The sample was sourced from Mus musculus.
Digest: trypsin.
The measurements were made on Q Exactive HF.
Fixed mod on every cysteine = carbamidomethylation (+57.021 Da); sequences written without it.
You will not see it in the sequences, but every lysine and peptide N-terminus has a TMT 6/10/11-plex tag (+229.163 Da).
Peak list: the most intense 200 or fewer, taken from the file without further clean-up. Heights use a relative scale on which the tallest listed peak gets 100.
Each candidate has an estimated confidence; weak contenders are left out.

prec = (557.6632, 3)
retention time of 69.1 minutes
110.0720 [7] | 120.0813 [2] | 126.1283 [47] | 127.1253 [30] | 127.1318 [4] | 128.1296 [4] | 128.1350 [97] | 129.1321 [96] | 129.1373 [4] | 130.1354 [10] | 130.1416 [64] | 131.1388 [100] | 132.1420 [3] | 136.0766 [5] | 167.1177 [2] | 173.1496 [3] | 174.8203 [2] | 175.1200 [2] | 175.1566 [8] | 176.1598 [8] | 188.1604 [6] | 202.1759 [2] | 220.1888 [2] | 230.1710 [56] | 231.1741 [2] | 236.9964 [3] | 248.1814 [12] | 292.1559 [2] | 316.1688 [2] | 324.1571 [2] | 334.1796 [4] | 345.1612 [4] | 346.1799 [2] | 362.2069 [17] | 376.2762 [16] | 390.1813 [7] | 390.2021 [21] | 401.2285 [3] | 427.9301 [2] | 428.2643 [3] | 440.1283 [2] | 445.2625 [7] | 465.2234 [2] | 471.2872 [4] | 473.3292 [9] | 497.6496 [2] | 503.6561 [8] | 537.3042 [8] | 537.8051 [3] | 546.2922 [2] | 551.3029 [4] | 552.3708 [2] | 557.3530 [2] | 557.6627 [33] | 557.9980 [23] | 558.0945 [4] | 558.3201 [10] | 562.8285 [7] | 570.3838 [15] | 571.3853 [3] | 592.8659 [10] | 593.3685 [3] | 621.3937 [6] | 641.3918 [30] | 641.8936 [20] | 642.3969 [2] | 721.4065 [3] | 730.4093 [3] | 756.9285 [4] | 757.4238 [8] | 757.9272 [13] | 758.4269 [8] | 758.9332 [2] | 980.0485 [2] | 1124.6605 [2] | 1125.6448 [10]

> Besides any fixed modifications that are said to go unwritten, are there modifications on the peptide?
Nope.

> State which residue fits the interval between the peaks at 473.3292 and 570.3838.
Difference 97.0546, in line with proline (P) (residue mass 97.0528).

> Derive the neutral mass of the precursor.
1669.968 Da [(m/z − 1.00728) × 3].

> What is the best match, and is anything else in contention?
CPPKCPPK
Est. probability: 99%

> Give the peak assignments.
* 131.14 = reporter
* 128.14 = reporter
* 129.13 = reporter
* 130.14 = reporter
* 230.17 = cleaved tag
* 126.13 = reporter
* 557.66 = p^3+
* 127.13 = reporter
* 641.39 = y7^2+
* 558.00 = p^3+ M+1
* 390.20 = b1
* 641.89 = y7^2+ M+1
* 362.21 = a1
* 376.28 = y1
* 570.38 = y3
* 130.14 = reporter
* 592.87 = y6^2+
* 473.33 = y2
* 129.14 = reporter
* 471.29 = b4^2+
* 128.13 = reporter
* 551.30 = b5^2+
* 127.13 = reporter
* 593.37 = y6^2+ M+1
* 730.41 = y4
* 571.39 = y3 M+1
* 132.14 = reporter M+1
* 428.26 = y7^3+ M+1
* 427.93 = y7^3+
* 552.37 = y3-18
* 642.40 = y7^2+ M+2
* 231.17 = cleaved tag M+1